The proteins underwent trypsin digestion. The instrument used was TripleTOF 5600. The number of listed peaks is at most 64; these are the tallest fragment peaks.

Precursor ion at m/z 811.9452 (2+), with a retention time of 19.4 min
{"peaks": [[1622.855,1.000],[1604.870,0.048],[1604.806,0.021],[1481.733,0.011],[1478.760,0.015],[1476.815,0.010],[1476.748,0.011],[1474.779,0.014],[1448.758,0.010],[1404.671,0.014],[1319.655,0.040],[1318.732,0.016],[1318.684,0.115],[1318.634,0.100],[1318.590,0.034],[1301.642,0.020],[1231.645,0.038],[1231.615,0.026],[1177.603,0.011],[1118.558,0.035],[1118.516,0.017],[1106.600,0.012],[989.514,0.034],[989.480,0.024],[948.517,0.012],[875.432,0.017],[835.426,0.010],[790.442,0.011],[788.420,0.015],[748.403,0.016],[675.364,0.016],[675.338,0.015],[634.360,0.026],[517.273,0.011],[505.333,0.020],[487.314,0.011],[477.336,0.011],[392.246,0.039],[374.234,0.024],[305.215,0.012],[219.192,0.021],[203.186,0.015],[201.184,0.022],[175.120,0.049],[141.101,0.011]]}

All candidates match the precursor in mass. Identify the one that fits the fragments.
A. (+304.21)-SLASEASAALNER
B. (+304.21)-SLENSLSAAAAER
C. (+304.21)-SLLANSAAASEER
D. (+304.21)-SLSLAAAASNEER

B, which is (+304.21)-SLENSLSAAAAER.

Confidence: 99%
Peak assignments:
* 175.120 = y1
* 305.215 = whole tag
* 392.246 = b1
* 477.336 = a2
* 487.314 = b2-H2O
* 505.333 = b2
* 517.273 = y5
* 634.360 = b3
* 675.338 = y7
* 748.403 = b4
* 788.420 = y8
* 948.517 = b6
* 989.514 = y10
* 1106.600 = b8
* 1118.558 = y11
* 1231.615 = y12
* 1231.645 = b10-NH3
* 1448.758 = b12
* 1622.855 = p